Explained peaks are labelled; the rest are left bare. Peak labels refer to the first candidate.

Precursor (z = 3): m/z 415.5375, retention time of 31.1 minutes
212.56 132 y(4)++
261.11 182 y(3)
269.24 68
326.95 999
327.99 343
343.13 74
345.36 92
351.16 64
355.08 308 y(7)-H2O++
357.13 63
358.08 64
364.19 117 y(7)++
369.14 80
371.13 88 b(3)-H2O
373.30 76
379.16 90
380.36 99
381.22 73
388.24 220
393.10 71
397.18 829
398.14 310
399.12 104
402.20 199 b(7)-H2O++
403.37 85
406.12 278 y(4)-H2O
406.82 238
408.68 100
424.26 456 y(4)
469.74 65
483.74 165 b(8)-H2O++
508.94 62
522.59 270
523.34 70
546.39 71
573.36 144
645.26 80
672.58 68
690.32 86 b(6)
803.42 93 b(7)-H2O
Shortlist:
#1 KFIEDGMYGGK [90%]
Mods: none
Chemical formula: C56H85N13O17S
Theoretical neutral mass: 1243.5907 Da
Share of listed intensity explained: 30%
Bonds covered: 4 of 10
Neutral mass: 1243.591 Da
Residues the ladder does not order: K1-E4, D5-G6, G9-K11

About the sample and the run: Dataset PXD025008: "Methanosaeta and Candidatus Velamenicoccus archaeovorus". Recorded for this sample: run type: fraction series; organism: Methanosaeta and Candidatus Velamenicoccus archaeovorus (enrichment culture); material: cells; medium: methanogenic medium with limonene as carbon source; fraction: gel slice 01. Digestion of the proteins employed trypsin. Run on LTQ Orbitrap Velos, fragmented with CID. Low-resolution MS/MS; allow 0.5 m/z on fragment masses.